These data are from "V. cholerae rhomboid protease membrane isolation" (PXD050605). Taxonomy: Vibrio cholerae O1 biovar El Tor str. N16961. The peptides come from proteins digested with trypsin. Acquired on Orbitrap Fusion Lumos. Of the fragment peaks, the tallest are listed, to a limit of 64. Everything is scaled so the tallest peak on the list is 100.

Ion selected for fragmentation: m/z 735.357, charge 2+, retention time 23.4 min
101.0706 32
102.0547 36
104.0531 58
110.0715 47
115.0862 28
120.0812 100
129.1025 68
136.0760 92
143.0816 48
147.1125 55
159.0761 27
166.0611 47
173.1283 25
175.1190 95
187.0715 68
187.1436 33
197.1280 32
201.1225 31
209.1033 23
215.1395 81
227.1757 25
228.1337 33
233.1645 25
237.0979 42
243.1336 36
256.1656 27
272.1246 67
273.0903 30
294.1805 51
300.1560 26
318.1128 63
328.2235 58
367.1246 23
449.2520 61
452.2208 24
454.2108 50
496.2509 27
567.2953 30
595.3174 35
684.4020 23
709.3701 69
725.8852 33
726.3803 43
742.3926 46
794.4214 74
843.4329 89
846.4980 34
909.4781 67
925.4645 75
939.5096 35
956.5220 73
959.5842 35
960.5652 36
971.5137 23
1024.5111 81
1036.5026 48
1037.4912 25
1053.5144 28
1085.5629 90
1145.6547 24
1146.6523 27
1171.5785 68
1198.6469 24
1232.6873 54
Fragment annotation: 147.1125 (y1 +K); 294.1805 (y2 +F); 454.2108 (y3 +C[Carbamidomethyl]); 567.2953 (y4 +L); 794.4214 (y7 +GGL); 925.4645 (y8 +M); 1053.5144 (y9 +Q); 187.0715 (b2 +DA); 318.1128 (b3 +M); 129.1025 (y1-H2O); 1036.5026 (y9-NH3); 159.0761 (a2); 228.1337 (internal-GGL); 101.0706 (Q immonium); 104.0531 (M immonium); 120.0812 (F immonium)
Interpretation: DAMVQMGGLLC[Carbamidomethyl]FK
Posterior probability: 0.90
Alternatives: none
Monoisotopic mass: 1468.6877 Da | Matched intensity: 29% | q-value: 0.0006 | Source protein: Tryptophanase (tnaA, Q9KN05) | Observed mass: 1468.699 Da
Likely co-fragmented peptide: AAEIELTFVASYR, charge 2, m/z 735.38; its peaks: 143.0816 (b2); 175.1190 (y1); 272.1246 (b3); 496.2509 (y4); 595.3174 (y5); 843.4329 (y7); 956.5220 (y8); 1085.5629 (y9); 1198.6469 (y10)